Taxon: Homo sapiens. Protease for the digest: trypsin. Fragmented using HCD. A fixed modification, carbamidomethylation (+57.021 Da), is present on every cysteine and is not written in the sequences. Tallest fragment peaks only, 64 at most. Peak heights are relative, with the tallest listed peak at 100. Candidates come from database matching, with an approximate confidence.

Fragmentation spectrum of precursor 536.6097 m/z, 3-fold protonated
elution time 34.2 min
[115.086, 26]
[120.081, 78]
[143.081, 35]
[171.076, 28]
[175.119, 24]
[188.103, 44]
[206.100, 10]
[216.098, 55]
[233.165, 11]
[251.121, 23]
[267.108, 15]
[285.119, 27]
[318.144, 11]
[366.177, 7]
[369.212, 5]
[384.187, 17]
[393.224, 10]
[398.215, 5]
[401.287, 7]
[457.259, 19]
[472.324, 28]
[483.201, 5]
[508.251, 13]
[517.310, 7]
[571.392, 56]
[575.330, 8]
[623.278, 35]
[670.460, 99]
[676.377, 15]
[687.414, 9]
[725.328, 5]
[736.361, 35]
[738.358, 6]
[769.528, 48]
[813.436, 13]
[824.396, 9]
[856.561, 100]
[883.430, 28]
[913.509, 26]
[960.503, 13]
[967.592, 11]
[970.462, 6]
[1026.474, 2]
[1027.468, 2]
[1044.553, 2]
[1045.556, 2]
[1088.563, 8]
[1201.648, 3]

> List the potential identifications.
{"MFQIQFHTGFVPR": "secure"}

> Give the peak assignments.
* 175.119 = y1+ +R
* 575.330 = y5+
* 676.377 = y6+ +T
* 813.436 = y7+ +H
* 960.503 = y8+ +F
* 1088.563 = y9+ +Q
* 1201.648 = y10+ +I
* 398.215 = y7-H2O++
* 251.121 = a2+
* 120.081 = immonium F

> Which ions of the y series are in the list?
y1, y5, y6, y7, y8, y9 and y10.

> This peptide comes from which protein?
Cyclin-G-associated kinase (GAK, O14976), residues 664 to 676.

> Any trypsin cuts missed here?
No missed cleavages.

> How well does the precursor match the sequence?
The calculated value is m/z 536.6099, and the resulting error is -0.4 ppm.